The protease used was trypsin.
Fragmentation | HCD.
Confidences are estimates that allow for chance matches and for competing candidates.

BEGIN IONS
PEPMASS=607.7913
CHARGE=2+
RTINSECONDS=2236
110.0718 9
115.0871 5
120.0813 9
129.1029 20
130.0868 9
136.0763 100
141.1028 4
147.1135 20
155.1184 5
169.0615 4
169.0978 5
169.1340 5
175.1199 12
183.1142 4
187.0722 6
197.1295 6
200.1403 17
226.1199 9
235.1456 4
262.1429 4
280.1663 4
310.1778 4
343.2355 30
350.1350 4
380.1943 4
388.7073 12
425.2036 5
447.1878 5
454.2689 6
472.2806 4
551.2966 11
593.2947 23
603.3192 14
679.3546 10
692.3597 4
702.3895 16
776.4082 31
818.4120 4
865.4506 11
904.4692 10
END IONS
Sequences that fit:
1. EGYYVMDPIK (0.75)
2. EGYYVMDPLK (0.25)
Mass alone cannot separate the I and L versions.
Identified fragments, assuming the first: {"Imm-Y": 136.0763, "y1": 147.1135, "y1-H2O": 129.1029, "y6": 702.3895, "y5": 603.3192, "y7": 865.4506, "y1-NH3": 130.0868, "y4-H2O": 454.2689, "b2": 187.0722, "b2-H2O": 169.0615, "y4": 472.2806, "b3": 350.1350}